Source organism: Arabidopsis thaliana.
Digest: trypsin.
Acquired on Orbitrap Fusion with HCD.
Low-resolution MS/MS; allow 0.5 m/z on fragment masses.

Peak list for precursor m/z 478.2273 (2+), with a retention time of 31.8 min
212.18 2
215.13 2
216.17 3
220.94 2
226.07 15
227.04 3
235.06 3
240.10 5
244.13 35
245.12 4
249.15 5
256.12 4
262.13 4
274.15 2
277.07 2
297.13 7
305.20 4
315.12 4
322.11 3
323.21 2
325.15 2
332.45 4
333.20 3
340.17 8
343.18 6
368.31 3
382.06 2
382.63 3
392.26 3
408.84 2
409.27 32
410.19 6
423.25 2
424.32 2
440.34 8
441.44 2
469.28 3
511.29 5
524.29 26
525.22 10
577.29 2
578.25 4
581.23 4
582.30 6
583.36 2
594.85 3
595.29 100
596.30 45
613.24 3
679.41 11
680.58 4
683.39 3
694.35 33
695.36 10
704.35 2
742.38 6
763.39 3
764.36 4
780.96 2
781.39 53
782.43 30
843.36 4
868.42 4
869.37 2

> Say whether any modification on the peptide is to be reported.
Negative.

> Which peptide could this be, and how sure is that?
SSSVADSFR
Conf.: 99%
Not ruled out: nothing close

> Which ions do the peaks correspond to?
ion	m/z
b3-H2O	244.13
b3	262.13
y2-NH3	305.20
y2	322.11
b4-H2O	343.18
y3-NH3	392.26
y3	409.27
y3 M+1	410.19
y4	524.29
y4 M+1	525.22
y5-H2O	577.29
y5-NH3	578.25
y5	595.29
y5 M+1	596.30
y6	694.35
y6 M+1	695.36
y7	781.39
y7 M+1	782.43
y8	868.42
y8 M+1	869.37

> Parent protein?
Histone deacetylase 14, chloroplastic (HDA14, Q941D6), residues 376 to 384; the same sequence is also encoded elsewhere (other genes: 3).

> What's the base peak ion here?
m/z 595.29 represents y5, namely the last 5 residues (ADSFR), charge 1+.

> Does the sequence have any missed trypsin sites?
No site was missed.